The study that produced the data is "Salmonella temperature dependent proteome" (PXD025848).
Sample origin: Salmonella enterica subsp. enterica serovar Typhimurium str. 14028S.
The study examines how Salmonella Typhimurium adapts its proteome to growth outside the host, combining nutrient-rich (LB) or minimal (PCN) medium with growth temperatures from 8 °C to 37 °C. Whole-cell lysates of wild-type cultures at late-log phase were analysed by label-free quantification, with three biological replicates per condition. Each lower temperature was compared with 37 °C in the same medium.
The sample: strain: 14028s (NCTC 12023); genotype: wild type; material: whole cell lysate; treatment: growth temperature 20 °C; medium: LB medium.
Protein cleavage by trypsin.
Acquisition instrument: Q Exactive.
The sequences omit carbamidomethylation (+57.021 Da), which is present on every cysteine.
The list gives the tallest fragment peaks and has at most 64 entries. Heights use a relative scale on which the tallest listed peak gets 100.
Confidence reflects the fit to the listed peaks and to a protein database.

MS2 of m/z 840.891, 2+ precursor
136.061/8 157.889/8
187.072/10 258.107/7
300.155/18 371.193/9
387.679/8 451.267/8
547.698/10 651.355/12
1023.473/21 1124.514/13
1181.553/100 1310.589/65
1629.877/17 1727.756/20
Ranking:
* GELAEGTENEAELYR (firm)
Elemental formula: C70H109N19O29 | Share of listed intensity explained: 79% | Cleavages seen: 8 of 14 | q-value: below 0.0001 | Observed mass: 1679.767 Da | Order not fixed by the main ion series: G1-E2, E8-E10, A11-E12, L13-R15
Fragment annotation: b2 = 187.072; int. AEG = 258.107; b3 = 300.155; b4 = 371.193; y3 = 451.267; y5 = 651.355; y8 = 1023.473; y9 = 1124.514; y10 = 1181.553; y11 = 1310.589